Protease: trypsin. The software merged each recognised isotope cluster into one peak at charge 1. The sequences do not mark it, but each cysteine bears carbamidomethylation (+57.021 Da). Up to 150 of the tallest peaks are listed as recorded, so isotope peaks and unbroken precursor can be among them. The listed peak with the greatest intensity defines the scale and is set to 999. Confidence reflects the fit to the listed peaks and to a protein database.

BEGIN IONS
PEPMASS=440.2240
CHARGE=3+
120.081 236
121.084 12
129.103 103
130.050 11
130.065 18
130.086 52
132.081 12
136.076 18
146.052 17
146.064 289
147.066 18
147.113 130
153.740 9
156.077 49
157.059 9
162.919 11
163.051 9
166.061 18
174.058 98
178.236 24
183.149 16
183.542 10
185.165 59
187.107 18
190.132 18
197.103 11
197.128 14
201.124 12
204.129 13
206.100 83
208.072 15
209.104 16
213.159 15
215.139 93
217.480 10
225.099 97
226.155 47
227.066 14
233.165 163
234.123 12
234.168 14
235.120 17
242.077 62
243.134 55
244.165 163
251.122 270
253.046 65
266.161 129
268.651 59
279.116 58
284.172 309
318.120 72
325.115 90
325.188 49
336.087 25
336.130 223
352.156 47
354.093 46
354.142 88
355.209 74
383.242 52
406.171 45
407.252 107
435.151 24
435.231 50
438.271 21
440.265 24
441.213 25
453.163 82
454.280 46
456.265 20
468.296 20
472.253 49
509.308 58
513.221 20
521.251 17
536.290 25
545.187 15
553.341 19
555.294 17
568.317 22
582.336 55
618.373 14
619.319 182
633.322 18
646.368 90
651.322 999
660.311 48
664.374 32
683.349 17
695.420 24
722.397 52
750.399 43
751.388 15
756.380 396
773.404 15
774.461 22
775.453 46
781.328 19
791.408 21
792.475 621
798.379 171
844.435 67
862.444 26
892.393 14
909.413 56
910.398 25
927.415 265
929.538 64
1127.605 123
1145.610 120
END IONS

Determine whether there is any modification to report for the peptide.
Yes, the peptide is modified: acetylation on the N-terminus.

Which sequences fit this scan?
[Acetyl]-MESHPLNLAHK [firm, 99%]

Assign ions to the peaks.
y1: 147.113
y2: 284.172
y3: 355.209
y4: 468.296
y5: 582.336
y6: 695.420
y7: 792.475
y8: 929.538
y10: 1145.610
b1: 174.058
y1-H2O: 129.103
y1-NH3: 130.086
y2-H2O: 266.161
y7-NH3: 775.453
y10-H2O: 1127.605
a1: 146.064
int. PLN: 325.188
int. ESH-H2O: 336.130
int. ESH: 354.142
int. PLNL: 438.271
int. PLNLA: 509.308
int. PLNLAH: 646.368
a1 13C: 147.066

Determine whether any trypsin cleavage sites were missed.
The peptide contains none.

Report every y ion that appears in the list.
y1, y2, y3, y4, y5, y6, y7, y8 and y10.

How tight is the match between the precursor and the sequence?
We calculate m/z 440.2239, so the error is +0.2 ppm.